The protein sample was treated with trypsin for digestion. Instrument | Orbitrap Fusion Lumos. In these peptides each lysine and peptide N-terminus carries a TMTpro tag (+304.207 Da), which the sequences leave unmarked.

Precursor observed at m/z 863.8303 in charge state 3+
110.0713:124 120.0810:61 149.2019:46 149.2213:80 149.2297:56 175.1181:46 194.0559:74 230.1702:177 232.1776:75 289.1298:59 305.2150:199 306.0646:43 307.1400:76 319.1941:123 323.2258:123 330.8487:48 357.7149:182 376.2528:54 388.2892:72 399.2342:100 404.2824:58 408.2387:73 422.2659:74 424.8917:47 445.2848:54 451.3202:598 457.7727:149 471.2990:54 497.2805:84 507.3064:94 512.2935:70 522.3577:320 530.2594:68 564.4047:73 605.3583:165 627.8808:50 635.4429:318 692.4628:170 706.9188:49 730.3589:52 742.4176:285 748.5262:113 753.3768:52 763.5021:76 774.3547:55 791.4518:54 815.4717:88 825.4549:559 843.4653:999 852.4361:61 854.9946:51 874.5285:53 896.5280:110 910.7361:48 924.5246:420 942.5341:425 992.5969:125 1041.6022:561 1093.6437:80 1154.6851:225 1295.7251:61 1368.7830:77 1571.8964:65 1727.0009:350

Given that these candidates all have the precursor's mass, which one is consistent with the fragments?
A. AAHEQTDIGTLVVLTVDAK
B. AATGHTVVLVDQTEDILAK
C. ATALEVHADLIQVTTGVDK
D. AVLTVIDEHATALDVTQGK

Answer: B, AATGHTVVLVDQTEDILAK. A count of matched b and y ions gives 4 for A, 14 for B, 3 for C and 2 for D.

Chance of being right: 0.99
Fragment matches: 451.3202 -> y(1); 522.3577 -> y(2); 635.4429 -> y(3); 748.5262 -> y(4); 992.5969 -> y(6); 1093.6437 -> y(7); 376.2528 -> b(1); 605.3583 -> b(4); 742.4176 -> b(5); 843.4653 -> b(6); 942.5341 -> b(7); 1041.6022 -> b(8); 1154.6851 -> b(9); 1368.7830 -> b(11); 815.4717 -> y(12)-H2O(2+); 825.4549 -> b(6)-H2O; 110.0713 -> immonium H; 305.2150 -> cleaved tag